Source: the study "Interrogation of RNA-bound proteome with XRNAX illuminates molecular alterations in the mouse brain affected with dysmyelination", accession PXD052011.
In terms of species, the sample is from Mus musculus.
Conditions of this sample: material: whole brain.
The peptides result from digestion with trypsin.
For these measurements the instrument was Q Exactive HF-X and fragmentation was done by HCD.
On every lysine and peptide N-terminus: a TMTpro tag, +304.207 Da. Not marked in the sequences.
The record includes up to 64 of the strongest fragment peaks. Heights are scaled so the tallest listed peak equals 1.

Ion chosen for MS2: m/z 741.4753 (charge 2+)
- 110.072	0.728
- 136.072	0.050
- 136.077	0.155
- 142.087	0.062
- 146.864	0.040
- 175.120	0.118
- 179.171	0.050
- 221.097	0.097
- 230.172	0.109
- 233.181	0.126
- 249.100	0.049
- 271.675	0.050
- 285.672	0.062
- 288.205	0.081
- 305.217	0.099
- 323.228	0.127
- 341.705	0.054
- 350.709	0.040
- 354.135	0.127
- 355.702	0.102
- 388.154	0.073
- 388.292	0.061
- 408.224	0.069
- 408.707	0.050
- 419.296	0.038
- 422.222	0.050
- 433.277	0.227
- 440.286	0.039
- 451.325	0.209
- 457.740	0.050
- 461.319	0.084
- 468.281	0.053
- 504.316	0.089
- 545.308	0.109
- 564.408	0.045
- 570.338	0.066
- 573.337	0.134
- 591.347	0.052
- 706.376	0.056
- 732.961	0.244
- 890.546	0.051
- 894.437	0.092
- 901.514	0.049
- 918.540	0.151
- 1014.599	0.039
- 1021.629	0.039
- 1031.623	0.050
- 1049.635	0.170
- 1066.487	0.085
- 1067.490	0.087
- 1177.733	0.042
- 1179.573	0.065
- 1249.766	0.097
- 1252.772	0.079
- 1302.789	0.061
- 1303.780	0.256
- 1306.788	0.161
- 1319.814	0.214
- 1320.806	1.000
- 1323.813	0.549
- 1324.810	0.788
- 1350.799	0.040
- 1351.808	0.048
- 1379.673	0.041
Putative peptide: RLTNELK (confidence 80%); else something else (confidence 20%)
Peak identities: 305.217 (cleaved tag), 451.325 (y1), 461.319 (b1), 564.408 (y2), 732.961 (p-NH3²⁺), 890.546 (a5), 901.514 (b5-NH3), 918.540 (b5), 1014.599 (b6-NH3), 1021.629 (y6), 1031.623 (b6)